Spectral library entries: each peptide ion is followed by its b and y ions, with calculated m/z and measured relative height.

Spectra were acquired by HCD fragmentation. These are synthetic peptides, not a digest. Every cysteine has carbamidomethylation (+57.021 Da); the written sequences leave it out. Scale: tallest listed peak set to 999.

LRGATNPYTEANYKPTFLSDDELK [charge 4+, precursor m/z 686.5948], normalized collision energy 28
  147.113;81 = y1
  260.197;126 = y2
  270.192;9 = b2
  307.174;75 = b6²⁺
  353.666;18 = y6²⁺
  355.701;292 = b7²⁺
  389.239;46 = y3
  410.208;21 = y7²⁺
  437.233;56 = b8²⁺
  487.756;156 = b9²⁺
  499.299;77 = b5
  504.266;75 = y4
  552.278;49 = b10²⁺
  582.793;88 = y10²⁺
  587.796;23 = b11²⁺
  590.625;11 = y15³⁺
  613.342;999 = b6
  619.293;64 = y5
  624.307;17 = y16³⁺
  646.840;51 = y11²⁺
  706.325;314 = y6
  711.013;128 = y18³⁺
  726.349;14 = b13²⁺
  728.372;52 = y12²⁺
  785.393;134 = y13²⁺
  819.409;97 = y7
  820.912;284 = y14²⁺
  825.396;16 = y22³⁺
  873.458;104 = b8
  877.429;53 = y23³⁺
  885.433;783 = y15²⁺
  889.447;26 = b16²⁺
  935.957;575 = y16²⁺
  962.981;34 = b17²⁺
  966.478;41 = y8
  974.505;54 = b9
  1017.489;50 = y17²⁺
  1066.015;25 = y18²⁺
  1067.526;24 = y9
  1103.548;19 = b10
  1164.578;258 = y10
  1292.673;23 = y11

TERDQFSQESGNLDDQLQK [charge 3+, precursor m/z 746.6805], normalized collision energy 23
  147.113;28 = y1
  275.171;14 = y2
  387.199;5 = b3
  388.255;6 = y3
  389.180;4 = b6²⁺
  432.696;6 = b7²⁺
  487.251;5 = y8²⁺
  496.725;26 = b8²⁺
  502.226;5 = b4
  515.762;5 = y9²⁺
  516.314;6 = y4
  559.278;19 = y10²⁺
  561.247;74 = b9²⁺
  604.763;41 = b10²⁺
  623.799;6 = y11²⁺
  630.284;21 = b5
  631.341;18 = y5
  633.273;14 = b11²⁺
  687.828;5 = y12²⁺
  690.295;35 = b12²⁺
  731.344;17 = y13²⁺
  746.368;999 = y6
  777.353;35 = b6
  804.350;12 = b14²⁺
  804.879;6 = y14²⁺
  859.452;38 = y7
  861.864;5 = b15²⁺
  864.385;24 = b7
  925.893;10 = b16²⁺
  973.495;28 = y8
  982.435;17 = b17²⁺
  992.443;20 = b8
  1004.472;5 = y17²⁺
  1030.516;54 = y9
  1046.464;20 = b18²⁺
  1117.548;49 = y10
  1121.486;15 = b9
  1246.591;21 = y11
  1265.539;5 = b11

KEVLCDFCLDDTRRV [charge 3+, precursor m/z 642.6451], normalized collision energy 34
  118.086;18 = y1
  258.145;117 = b2
  266.172;278 = y4²⁺
  274.187;67 = y2
  323.685;167 = y5²⁺
  357.213;101 = b3
  381.199;28 = y6²⁺
  470.297;59 = b4
  517.756;42 = y8²⁺
  531.336;211 = y4
  583.273;12 = b9²⁺
  591.290;812 = y9²⁺
  630.328;39 = b5
  646.363;143 = y5
  648.804;154 = y10²⁺
  728.819;501 = y11²⁺
  745.355;73 = b6
  761.390;21 = y6
  785.361;999 = y12²⁺
  826.874;26 = b13²⁺
  834.895;881 = y13²⁺
  892.423;24 = b7
  899.417;703 = y14²⁺
  904.925;56 = b14²⁺
  1165.538;17 = b9
  1280.565;23 = b10